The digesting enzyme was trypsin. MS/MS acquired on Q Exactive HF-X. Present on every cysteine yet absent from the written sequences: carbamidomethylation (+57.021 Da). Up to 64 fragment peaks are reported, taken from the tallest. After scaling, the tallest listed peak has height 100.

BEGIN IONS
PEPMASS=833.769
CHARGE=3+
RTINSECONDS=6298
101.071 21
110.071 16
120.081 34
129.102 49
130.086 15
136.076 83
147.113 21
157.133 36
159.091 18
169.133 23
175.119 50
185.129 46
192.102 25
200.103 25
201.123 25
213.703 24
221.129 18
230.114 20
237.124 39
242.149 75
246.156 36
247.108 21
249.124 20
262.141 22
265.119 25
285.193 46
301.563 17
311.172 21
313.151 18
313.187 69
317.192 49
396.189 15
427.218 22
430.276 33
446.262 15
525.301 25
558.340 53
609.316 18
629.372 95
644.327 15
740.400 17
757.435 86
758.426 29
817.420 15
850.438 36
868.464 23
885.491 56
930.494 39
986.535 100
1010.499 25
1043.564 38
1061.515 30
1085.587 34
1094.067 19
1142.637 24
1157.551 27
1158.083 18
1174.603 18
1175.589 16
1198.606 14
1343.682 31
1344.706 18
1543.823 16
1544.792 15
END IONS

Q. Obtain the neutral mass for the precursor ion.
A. Multiplying (m/z − 1.00728) by 3 gives a neutral mass of 2498.285 Da.

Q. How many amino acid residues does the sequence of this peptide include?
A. A total of 24 residues.

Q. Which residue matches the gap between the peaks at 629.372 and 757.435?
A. The residue mass of glutamine (Q) is 128.059, which matches the gap of 128.063.

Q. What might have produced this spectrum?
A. IAGALSEEGKSLEEVTQQAQLAAR
Est. probability: 99%
Also possible: -

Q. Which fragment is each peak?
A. 175.119 (y1) | 246.156 (y2) | 317.192 (y3) | 430.276 (y4) | 558.340 (y5) | 629.372 (y6) | 757.435 (y7) | 885.491 (y8) | 986.535 (y9) | 1085.587 (y10) | 1343.682 (y12) | 1543.823 (y14) | 1094.067 (y20(2+)) | 1158.083 (y22(2+)) | 185.129 (b2) | 242.149 (b3) | 313.187 (b4) | 740.400 (y7-NH3) | 868.464 (y8-NH3) | 157.133 (a2) | 285.193 (a4) | 200.103 (int QA) | 201.123 (int LS) | 230.114 (int TQ) | 101.071 (immonium Q)